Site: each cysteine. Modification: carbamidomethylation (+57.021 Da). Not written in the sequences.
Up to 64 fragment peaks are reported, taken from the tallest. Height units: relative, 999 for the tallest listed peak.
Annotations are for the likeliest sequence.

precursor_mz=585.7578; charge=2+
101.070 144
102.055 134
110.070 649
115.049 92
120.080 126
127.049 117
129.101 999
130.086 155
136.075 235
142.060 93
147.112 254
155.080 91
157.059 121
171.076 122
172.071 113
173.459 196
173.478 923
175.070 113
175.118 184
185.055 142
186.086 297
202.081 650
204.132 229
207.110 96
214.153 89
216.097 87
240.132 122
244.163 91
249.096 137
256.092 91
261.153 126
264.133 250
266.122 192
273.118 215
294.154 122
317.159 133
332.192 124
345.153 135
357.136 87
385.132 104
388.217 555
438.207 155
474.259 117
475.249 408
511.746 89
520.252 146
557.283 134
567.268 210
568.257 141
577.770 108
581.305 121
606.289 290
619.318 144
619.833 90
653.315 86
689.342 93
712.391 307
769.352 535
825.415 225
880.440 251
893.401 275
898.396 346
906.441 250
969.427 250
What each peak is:
mz,ion
147.11,y1 +K
204.13,y2 +G
388.22,y4 +PS
475.25,y5 +S
606.29,y6 +M
769.35,y7 +Y
898.40,y8 +E
969.43,y9 +A
202.08,b2 +SN
273.12,b3 +A
129.10,y1-H2O
130.09,y1-NH3
185.06,b2-NH3
256.09,b3-NH3
385.13,b4-NH3
102.06,immonium E
136.08,immonium Y
Shortlist:
1. SNAEYMSPSGK (0.99)
Elemental formula: C48H75N13O19S; Cleavages seen: 8 of 10; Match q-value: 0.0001; Measured neutral mass: 1169.501 Da

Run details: The sample was taken from Labeo rohita. Recorded for this sample: material: intestine tissue; treatment: vehicle (PBS injection); time: 48 hours post infection. enzyme=trypsin. Acquired on Orbitrap Fusion with HCD.